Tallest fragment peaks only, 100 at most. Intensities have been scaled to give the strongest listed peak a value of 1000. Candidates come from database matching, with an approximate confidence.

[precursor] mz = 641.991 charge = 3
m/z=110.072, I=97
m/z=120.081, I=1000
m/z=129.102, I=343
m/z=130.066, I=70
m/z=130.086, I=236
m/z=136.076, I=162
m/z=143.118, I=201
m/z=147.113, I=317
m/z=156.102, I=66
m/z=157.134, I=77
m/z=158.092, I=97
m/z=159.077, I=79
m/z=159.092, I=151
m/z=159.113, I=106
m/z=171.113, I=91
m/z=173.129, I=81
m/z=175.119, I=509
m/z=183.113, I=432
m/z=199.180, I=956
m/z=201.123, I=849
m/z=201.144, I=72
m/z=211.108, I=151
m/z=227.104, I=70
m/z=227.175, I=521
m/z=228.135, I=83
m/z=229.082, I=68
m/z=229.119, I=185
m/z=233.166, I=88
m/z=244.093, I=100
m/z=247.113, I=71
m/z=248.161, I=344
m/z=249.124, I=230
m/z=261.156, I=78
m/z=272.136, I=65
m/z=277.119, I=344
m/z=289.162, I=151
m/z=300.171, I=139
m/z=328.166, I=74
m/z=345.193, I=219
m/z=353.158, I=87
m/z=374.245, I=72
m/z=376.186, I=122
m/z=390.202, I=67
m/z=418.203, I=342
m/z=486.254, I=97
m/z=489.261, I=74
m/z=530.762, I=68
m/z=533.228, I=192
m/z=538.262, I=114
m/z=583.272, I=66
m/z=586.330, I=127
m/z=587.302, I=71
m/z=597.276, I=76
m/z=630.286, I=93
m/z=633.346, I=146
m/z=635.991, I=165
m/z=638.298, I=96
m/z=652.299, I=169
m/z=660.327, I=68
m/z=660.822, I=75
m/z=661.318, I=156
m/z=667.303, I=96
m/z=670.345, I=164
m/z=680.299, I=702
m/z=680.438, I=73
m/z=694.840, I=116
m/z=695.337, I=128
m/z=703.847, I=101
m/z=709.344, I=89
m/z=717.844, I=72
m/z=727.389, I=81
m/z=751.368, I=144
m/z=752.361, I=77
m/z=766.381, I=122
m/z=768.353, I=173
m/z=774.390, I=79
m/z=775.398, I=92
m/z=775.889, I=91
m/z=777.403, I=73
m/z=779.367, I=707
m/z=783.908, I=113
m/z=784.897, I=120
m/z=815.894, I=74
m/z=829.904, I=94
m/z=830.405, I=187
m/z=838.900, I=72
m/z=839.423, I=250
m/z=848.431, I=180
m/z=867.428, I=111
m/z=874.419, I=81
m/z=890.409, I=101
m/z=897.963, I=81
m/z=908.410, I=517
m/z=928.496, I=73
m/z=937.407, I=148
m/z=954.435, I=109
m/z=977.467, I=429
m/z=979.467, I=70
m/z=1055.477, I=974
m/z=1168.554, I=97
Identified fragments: 147.113 y(1), 248.161 y(2), 670.345 y(11)(2+), 783.908 y(13)(2+), 848.431 y(14)(2+), 897.963 y(15)(2+), 229.119 b(2), 129.102 y(1)-H2O, 130.086 y(1)-NH3, 775.398 y(13)-NH3(2+), 839.423 y(14)-H2O(2+), 211.108 b(2)-H2O, 201.123 a(2), 635.991 p-H2O(3+)
Best match: EVENLILENTQLLETK and a calcium ion in place of two protons (+37.947 Da), position not fixed by the fragments
Confidence in the match: less likely, 30%
Next best: none found
Neutral mass: 1922.951 Da

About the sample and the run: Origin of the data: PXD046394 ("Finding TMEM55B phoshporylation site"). Sample: Homo sapiens. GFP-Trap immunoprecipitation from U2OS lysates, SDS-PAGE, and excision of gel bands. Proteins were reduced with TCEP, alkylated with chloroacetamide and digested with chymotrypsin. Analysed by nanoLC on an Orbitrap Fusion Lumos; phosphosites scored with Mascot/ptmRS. Sample conditions: strain: U2OS; material: cells; genotype: TMEM55B wild type-GFP expression (adenovirus); extract: GFP pull-down, gel band, chymotrypsin digest. Acquired on Orbitrap Fusion Lumos with HCD.